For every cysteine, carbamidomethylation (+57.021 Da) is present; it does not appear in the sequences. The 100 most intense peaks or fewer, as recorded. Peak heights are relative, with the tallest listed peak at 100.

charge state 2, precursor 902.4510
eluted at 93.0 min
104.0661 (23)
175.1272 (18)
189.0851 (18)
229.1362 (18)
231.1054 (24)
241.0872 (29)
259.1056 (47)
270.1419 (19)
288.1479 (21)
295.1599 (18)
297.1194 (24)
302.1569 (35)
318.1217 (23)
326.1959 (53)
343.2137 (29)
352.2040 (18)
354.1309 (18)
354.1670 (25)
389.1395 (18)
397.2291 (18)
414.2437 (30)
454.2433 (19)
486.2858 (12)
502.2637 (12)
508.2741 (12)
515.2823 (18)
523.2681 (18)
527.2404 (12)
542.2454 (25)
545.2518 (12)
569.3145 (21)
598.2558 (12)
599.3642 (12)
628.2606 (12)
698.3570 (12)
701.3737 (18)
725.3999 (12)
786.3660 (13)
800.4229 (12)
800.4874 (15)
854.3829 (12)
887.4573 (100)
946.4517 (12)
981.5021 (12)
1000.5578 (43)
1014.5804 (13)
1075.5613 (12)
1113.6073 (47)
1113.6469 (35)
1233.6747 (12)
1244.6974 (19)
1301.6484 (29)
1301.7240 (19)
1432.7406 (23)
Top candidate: EELMGMLLSVWTAPAR
Assignment confidence: 0.99
Molecular formula: C80H130N20O23S2 | Calculated monoisotopic mass: 1802.9059 Da | Matched intensity: 47% | Protein's organism: Helicobacter pylori | Measured neutral mass: 1802.887 Da | Order taken from the database: E1-L3, P14-R16
Fragment assignments:
343.2137: y3
414.2437: y4
515.2823: y5
701.3737: y6
800.4229: y7
887.4573: y8
1000.5578: y9
1113.6469: y10
1244.6974: y11
1301.7240: y12
1432.7406: y13
229.1362: y2-NH3
397.2291: y4-NH3
241.0872: b2-H2O
354.1670: b3-H2O
542.2454: b5-H2O
786.3660: b7-H2O
231.1054: a2
270.1419: internal TAP
302.1569: internal LMG

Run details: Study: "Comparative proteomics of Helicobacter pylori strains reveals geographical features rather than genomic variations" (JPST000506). Conditions of this sample: organism: Helicobacter pylori. The proteins underwent trypsin digestion.